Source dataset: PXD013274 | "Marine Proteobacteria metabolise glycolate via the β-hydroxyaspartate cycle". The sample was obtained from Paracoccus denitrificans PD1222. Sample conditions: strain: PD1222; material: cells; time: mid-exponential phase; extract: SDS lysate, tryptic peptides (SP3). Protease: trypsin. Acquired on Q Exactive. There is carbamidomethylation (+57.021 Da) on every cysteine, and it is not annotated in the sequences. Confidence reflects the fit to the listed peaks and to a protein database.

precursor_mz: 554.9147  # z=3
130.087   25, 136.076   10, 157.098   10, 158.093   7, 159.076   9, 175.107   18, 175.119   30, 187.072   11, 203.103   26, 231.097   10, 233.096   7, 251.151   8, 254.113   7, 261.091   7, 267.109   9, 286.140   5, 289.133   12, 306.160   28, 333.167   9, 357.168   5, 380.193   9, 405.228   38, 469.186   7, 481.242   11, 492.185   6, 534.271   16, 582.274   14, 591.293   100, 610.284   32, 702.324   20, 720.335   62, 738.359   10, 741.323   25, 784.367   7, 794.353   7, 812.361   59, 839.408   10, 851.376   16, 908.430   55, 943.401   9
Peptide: TEIHEMAMEGEVMR - 0.99
Modified residues: none
Calculated mass: 1661.7211 Da
Mass error: +0.7 ppm
Explained intensity: 77%
Bonds covered: 11 of 13
Observed mass: 1661.722 Da
Stretches of unproven order: T1-E2, I3-H4
Peak identities: y5 at 591.293 | y6 at 720.335 | b7 at 812.361 | y3 at 405.228 | b5 at 610.284 | y1 at 175.119 | y2 at 306.160 | a2 at 203.103 | b6 at 741.323 | y6-18 at 702.324 | y7 at 851.376 | y4 at 534.271 | y2-17 at 289.133 | b4 at 481.242 | internal-EG at 187.072 | b2 at 231.097 | internal-EIH at 380.193 | b8 at 943.401 | internal-HE at 267.109 | internal-EG-28 at 159.076 | internal-IH at 251.151 | internal-EM-28 at 233.096 | internal-HEMA at 469.186 | y1-17 at 158.093 | internal-EM at 261.091 | a7 at 784.367 | b7-18 at 794.353 | internal-GEV at 286.140